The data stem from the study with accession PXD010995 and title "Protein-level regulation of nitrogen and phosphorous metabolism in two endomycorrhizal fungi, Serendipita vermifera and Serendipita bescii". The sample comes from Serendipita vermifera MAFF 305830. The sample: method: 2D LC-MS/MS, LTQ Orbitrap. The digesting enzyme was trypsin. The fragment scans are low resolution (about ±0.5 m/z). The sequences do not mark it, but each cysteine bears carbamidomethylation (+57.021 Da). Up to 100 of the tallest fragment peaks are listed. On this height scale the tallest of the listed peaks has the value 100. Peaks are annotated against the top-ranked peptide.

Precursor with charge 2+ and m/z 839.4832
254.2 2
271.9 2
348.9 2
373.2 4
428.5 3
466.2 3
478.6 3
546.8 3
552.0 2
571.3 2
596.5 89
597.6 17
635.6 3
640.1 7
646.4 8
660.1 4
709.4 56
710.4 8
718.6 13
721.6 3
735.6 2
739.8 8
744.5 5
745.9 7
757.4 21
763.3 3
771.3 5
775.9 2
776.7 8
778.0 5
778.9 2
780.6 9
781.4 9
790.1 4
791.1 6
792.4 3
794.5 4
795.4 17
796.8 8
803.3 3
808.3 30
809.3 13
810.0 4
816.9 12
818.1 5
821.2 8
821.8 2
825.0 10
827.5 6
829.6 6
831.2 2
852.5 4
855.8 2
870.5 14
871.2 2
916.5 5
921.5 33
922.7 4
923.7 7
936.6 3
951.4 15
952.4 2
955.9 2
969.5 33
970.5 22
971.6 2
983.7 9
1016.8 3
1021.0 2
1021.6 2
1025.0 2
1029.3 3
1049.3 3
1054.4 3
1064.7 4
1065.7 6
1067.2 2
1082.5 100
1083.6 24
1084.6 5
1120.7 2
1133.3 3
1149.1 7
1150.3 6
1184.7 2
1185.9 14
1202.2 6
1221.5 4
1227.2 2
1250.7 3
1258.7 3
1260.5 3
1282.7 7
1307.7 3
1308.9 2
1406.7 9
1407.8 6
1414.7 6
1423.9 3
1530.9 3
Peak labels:
y6	596.5
y7	709.4
y8	808.3
y9	921.5
b8	757.4
b9	870.5
b10	969.5
b11	1082.5
b13	1250.7
b14	1307.7
b15	1406.7
y2-H2O	254.2
b9-H2O	852.5
b10-H2O	951.4
b11-H2O	1064.7
a4	373.2
y6 isotope	597.6
y7 isotope	710.4
y8 isotope	809.3
b10-H2O isotope	952.4
b10 isotope	970.5
b11 isotope	1083.6
b15 isotope	1407.8
Top candidate: DALTGAEVIVIPAGVPR
Reliability: 99%
Modified residues: none
Chemical formula: C75H128N20O23
Calculated monoisotopic mass: 1676.9461 Da
Error: +3.4 ppm
Explained intensity: 58%
Bonds covered: 7 of 16
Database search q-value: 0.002
Precursor neutral mass: 1676.952 Da
Specificity: one end was not made by the enzyme
Order taken from the database: D1-V8, P12-A13, P16-R17